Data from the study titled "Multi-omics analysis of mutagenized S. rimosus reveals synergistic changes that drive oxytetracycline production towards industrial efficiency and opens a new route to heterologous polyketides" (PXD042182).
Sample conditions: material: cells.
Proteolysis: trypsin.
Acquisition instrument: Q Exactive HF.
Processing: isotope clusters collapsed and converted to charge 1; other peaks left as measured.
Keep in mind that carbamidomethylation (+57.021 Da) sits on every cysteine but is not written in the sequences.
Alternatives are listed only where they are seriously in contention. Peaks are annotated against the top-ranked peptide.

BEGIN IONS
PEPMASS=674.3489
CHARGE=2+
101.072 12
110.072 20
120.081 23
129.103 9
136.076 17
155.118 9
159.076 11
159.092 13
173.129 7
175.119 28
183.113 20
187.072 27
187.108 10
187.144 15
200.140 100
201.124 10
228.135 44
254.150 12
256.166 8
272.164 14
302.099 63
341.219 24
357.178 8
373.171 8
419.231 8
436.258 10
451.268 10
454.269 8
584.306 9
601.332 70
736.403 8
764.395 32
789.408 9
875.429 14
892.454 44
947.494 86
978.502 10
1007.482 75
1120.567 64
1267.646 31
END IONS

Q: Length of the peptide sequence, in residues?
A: Residues: 11.

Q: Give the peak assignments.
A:
a2	200.140
y8	1007.482
y5	601.332
y9	1120.567
b2	228.135
y7	892.454
y6	764.395
y1	175.119
b3	341.219
int. LS-H2O	183.113
imm(Y)	136.076
y7-NH3	875.429
imm(Q)	101.072
int. LS	201.124
b5	584.306
int. LDQ	357.178
int. LS-CO	173.129

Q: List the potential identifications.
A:
1. NLLDQYPLSER (0.99)

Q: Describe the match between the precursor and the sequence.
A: m/z (calc) = 674.3488; error = +0.2 ppm.